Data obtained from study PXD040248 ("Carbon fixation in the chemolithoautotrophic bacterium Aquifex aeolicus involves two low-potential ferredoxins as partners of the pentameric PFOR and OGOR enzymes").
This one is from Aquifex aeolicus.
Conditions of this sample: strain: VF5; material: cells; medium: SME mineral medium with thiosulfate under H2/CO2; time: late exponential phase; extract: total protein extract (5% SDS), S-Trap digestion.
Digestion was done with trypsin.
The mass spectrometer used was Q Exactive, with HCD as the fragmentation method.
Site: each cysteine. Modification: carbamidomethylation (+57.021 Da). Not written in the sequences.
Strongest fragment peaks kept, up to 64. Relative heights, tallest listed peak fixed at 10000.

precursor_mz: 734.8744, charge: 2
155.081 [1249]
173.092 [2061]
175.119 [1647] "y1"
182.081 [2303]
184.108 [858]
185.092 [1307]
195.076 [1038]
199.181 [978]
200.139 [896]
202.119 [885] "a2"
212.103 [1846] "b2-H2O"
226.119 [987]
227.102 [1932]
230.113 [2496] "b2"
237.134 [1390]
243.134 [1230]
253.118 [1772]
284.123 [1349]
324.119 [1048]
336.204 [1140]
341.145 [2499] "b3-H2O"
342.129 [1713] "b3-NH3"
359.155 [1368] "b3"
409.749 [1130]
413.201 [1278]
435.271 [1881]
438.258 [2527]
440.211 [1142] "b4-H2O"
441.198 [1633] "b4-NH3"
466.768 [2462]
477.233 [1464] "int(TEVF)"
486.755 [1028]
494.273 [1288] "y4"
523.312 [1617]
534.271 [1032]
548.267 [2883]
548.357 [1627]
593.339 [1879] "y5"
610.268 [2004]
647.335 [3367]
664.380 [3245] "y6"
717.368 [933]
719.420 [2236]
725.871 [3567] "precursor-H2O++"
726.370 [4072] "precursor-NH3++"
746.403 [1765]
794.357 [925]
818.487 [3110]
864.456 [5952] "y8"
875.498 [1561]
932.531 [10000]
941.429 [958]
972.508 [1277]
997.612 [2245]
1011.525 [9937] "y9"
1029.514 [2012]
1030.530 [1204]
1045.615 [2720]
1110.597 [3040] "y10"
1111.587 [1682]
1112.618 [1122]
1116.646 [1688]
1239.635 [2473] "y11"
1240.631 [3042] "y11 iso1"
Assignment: QTEVFEAAVTFAR - 0.99
Formula: C66H101N17O21; Calculated mass: 1467.7358 Da; Precursor error: -1.1 ppm; Intensity explained: 41%; Backbone bonds with an ion: 8 of 12; From protein: Tryptophan synthase beta chain 2 (trpB2, O67409); Protein positions: 364-376; Organism: Aquifex aeolicus; Precursor neutral mass: 1467.734 Da; Residues the ladder does not order: Q1-T2, E6-A7, T10-A12